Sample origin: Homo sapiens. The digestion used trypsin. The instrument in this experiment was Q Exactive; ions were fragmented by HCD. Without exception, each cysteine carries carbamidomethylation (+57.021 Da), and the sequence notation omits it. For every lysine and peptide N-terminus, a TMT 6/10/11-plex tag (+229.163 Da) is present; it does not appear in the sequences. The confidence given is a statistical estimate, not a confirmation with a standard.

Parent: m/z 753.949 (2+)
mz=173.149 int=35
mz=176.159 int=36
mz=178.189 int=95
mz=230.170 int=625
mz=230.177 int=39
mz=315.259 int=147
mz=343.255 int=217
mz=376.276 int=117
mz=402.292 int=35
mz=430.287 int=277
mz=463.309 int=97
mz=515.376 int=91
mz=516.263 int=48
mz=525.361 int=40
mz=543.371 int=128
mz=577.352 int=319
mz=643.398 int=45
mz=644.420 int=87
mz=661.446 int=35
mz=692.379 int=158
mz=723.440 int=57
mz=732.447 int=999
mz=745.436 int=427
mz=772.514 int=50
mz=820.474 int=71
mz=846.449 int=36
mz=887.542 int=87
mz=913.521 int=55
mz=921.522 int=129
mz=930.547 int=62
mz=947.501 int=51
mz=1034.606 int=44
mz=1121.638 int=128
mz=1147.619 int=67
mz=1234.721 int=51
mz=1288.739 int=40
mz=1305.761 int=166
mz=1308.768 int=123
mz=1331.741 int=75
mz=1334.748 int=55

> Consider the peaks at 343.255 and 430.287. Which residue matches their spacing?
Delta = 87.032; match: serine (S) (residue mass 87.032).

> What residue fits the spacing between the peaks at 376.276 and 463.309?
Here the gap is 87.033, a match for serine (S) with its residue mass of 87.032.

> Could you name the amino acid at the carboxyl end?
Lysine, K.

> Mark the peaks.
376.276 (y1 +K); 463.309 (y2 +S); 820.474 (y5 +YPP); 343.255 (b1 +I); 430.287 (b2 +S); 543.371 (b3 +I); 947.501 (y7-17); 1147.619 (y9-17); 525.361 (b3-18); 315.259 (a1); 402.292 (a2); 515.376 (a3); 745.436 (p-17^2); 230.170 (cleaved tag)

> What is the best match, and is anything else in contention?
ISIGSYPPSK
Match confidence: almost certain, 99%

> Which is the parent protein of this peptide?
Prolyl endopeptidase FAP (FAP, Q12884), residues 427 to 436.

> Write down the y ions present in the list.
y1, y2 and y5.

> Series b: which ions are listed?
b1, b2 and b3.

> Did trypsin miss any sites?
Count: 0.